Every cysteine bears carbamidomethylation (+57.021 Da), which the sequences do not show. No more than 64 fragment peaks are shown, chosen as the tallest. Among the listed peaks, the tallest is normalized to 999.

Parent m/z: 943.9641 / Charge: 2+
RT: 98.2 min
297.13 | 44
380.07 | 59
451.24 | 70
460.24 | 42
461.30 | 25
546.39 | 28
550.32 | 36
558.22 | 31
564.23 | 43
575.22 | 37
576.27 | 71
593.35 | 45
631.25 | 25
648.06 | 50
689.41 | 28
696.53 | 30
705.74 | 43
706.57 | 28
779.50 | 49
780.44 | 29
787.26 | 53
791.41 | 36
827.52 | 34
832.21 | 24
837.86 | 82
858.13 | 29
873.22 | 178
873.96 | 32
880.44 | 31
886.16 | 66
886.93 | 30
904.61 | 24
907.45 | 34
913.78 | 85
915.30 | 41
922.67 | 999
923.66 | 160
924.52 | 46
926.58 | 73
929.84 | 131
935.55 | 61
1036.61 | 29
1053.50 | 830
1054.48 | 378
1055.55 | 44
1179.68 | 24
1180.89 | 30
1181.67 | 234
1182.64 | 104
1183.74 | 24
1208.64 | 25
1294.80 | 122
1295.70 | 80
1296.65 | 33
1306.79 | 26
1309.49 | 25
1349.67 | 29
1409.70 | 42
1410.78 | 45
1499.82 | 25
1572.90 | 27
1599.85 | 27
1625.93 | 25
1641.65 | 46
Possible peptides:
1. [Carbamyl]-VATYDLKPEMSAYEVK - medium, 80%
Measured neutral mass: 1885.914 Da
Fragment matches:
297.13 b3-18
460.24 b4-18
575.22 b5-18
593.35 b5
648.06 y11^2
696.53 y6
827.52 y7
837.86 y14^2
873.22 y15^2
913.78 b8-18
1036.61 y9-17
1053.50 y9
1054.48 y9 iso1
1181.67 y10
1182.64 y10 iso1
1294.80 y11
1295.70 y11 iso1
1349.67 b12
1409.70 y12
1410.78 y12 iso1
1572.90 y13
1641.65 b14

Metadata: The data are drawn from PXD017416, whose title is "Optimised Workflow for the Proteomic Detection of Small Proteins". Material from Bacillus subtilis subsp. subtilis str. 168 was analysed. Sample conditions: strain: 168 trp+; material: cells; extract: Lys-C digest; method: LTQ Orbitrap Elite, CID. Peptides were fragmented with CID. Fragments were measured at unit resolution, so match them within 0.5 m/z.